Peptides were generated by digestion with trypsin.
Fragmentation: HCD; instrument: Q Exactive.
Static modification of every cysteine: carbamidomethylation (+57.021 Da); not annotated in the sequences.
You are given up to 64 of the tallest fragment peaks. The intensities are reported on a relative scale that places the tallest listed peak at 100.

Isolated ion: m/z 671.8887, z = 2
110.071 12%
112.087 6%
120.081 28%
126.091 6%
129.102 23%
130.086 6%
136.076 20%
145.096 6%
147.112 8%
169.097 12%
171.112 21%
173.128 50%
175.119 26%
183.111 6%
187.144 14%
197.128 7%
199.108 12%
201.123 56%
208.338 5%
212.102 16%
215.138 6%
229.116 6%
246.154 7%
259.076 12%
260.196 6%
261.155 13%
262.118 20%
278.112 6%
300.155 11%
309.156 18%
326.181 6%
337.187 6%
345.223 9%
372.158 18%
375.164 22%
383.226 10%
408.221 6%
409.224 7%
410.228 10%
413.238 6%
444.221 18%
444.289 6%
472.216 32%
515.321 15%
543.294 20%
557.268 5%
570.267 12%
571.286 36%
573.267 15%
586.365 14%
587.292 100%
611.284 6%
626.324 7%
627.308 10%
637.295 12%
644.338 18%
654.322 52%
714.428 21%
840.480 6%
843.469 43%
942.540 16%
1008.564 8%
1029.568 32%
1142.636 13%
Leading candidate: SILSVEQAAVVAR
Assignment confidence: 99%
Molecular formula: C58H103N17O19 | Theoretical neutral mass: 1341.7616 Da | Precursor mass error: +0.9 ppm | Intensity explained: 31% | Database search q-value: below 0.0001 | Observed mass: 1341.763 Da | Order not fixed by the main ion series: S1-I2
Annotation: 175.119 = y1; 246.154 = y2; 345.223 = y3; 444.289 = y4; 515.321 = y5; 586.365 = y6; 714.428 = y7; 843.469 = y8; 942.540 = y9; 1029.568 = y10; 1142.636 = y11; 201.123 = b2; 413.238 = y8-H2O++; 183.111 = b2-H2O; 383.226 = b4-H2O; 173.128 = a2; 112.087 = imm(R-NH3)